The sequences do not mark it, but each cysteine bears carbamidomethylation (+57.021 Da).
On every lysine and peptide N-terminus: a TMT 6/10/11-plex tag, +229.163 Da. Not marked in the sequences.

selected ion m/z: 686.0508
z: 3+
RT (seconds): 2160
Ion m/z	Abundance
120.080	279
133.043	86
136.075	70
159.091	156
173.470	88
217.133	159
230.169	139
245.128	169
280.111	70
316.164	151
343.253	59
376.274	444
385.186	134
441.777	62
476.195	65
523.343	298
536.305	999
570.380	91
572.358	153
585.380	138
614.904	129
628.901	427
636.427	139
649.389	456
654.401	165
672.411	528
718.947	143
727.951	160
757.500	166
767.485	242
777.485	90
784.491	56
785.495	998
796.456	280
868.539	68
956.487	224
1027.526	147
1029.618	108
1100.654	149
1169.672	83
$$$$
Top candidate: LLESIPFACFICK [confident]
Monoisotopic mass: 2055.1303 Da | Precursor mass error: +0.1 ppm | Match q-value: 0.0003 | Measured neutral mass: 2055.131 Da | Order not fixed by the main ion series: L2-E3, P6-F7
Ions assigned: 120.080 (imm. F), 133.043 (imm. C(cam)), 217.133 (internal PF-CO), 230.169 (whole tag), 245.128 (internal PF), 316.164 (internal PFA), 343.253 (b_1), 376.274 (y_1), 476.195 (internal PFAC), 536.305 (y_2), 585.380 (b_3), 649.389 (y_3), 654.401 (b_4-H2O), 672.411 (b_4), 757.500 (a_5), 767.485 (b_5-H2O), 785.495 (b_5), 796.456 (y_4), 956.487 (y_5), 1027.526 (y_6), 1029.618 (b_7), 1100.654 (b_8)

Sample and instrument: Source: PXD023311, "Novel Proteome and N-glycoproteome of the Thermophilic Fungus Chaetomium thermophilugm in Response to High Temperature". Origin (species): Thermochaetoides thermophila. The proteins had been digested by trypsin. For these measurements the instrument was Q Exactive Plus and fragmentation was done by HCD.